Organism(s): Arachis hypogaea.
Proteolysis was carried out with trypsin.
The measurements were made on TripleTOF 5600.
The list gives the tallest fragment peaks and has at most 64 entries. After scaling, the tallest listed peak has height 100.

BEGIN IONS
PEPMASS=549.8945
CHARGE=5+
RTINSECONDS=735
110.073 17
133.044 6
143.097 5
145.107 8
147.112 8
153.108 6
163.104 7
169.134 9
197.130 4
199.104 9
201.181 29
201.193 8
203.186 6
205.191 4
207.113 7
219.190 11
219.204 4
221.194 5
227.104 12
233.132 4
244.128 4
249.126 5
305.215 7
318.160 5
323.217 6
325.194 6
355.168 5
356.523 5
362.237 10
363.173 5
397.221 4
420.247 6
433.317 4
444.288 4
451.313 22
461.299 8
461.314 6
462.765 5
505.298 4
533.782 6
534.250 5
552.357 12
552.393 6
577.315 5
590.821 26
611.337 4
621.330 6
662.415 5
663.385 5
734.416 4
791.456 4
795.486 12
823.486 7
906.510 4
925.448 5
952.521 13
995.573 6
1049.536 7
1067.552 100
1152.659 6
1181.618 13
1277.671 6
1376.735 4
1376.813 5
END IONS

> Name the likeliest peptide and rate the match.
  (itraq8)-RPQHEDIPVQSFTPEQTK(itraq8) (high)

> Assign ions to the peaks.
451.313 y1 +K(itraq8), 552.357 y2 +T, 906.510 y5 +PEQ, 621.330 y8^2 +SFT, 461.314 b1 +(itraq8)-R, 823.486 b4 +PQH, 952.521 b5 +E, 1067.552 b6 +D, 356.523 b6^3, 590.821 b7^2 +I, 1277.671 b8 +P, 1376.735 b9 +V, 662.415 y3-18, 663.385 y3-17, 791.456 y4-18, 1049.536 b6-18, 433.317 a1, 795.486 a4, 169.134 int. PV-28, 197.130 int. PV, 199.104 int. TP, 227.104 int. PE, 249.126 int. FT, 363.173 int. PQH, 110.073 H immonium, 305.215 cleaved tag

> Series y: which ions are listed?
y1, y2, y5 and y8.

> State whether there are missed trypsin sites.
Zero.

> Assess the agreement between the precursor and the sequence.
Computed m/z 549.9014, giving -12.6 ppm error.